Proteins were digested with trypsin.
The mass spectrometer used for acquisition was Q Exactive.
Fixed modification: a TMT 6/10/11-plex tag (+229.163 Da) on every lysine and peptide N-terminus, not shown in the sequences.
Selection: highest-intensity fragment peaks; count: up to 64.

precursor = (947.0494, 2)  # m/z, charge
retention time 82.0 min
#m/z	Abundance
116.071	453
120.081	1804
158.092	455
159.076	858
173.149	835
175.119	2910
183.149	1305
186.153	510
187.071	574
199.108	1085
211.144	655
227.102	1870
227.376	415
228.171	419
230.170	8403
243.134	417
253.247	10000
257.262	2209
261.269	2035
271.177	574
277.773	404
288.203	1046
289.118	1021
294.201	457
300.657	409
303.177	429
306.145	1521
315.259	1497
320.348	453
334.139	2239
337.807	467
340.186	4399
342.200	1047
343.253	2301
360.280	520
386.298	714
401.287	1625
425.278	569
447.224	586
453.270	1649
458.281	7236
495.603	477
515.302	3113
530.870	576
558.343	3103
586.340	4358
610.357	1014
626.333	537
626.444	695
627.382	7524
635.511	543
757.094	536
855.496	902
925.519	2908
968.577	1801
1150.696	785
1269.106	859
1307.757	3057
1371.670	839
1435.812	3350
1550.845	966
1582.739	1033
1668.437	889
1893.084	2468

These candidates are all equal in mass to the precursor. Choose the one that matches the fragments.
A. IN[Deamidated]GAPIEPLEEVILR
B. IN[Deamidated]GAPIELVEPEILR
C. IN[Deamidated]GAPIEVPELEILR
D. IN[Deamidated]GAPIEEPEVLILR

It's B: IN[Deamidated]GAPIELVEPEILR. Compare the matched b and y ions: 12 for A, 14 for B, 12 for C and 12 for D.

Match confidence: 99%
Assignments:
tag ion	230.17
y5	627.38
b2	458.28
internal-PIE	340.19
b4	586.34
y13	1435.81
b3	515.30
a4	558.34
y11	1307.76
y1	175.12
b7	925.52
p	1893.08
b1	343.25
internal-EP	227.10
y8	968.58
internal-PIEL	453.27
y3	401.29
a1	315.26
internal-PI-CO	183.15
internal-EP-CO	199.11
internal-ELV	342.20
y2	288.20
y5-NH3	610.36
y14	1550.85
y7	855.50
internal-PI	211.14
y2-NH3	271.18
y1-NH3	158.09
internal-IE	243.13